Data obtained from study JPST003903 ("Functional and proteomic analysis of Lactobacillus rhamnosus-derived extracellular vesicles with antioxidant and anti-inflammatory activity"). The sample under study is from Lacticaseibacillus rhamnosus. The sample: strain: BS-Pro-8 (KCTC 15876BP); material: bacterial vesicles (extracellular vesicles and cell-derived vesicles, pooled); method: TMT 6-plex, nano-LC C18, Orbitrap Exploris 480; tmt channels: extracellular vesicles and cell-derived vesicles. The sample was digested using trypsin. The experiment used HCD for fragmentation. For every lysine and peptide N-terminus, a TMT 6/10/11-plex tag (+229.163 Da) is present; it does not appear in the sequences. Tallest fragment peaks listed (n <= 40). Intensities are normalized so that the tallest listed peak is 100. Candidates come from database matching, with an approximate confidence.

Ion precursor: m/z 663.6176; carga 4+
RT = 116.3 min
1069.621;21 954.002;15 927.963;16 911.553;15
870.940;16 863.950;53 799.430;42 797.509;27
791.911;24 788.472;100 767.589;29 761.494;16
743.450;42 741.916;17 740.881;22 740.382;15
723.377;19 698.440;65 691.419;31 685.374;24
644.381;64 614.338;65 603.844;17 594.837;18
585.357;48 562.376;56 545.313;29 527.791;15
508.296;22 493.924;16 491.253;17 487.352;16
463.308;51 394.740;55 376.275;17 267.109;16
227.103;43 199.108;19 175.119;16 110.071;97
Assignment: LGQGLVNASHYLDEHPEVSK
Conf.: 0.90
Chemical formula: C112[13C]8H189N29[15N]2O36 | Organism: Lacticaseibacillus rhamnosus
Annotated peaks: 376.275 is y1+ | 463.308 is y2+ | 562.376 is y3+ | 691.419 is y4+ | 788.472 is y5+ | 394.740 is y5++ | 527.791 is y7++ | 723.377 is y10++ | 791.911 is y11++ | 870.940 is y13++ | 927.963 is y14++ | 585.357 is b4+ | 698.440 is b5+ | 797.509 is b6+ | 911.553 is b7+ | 1069.621 is b9+ | 603.844 is b10++ | 685.374 is b11++ | 741.916 is b12++ | 799.430 is b13++ | 863.950 is b14++ | 594.837 is b10-H2O++ | 199.108 is int(PE-CO) | 227.103 is int(PE) | 267.109 is int(EH) | 110.071 is Imm-H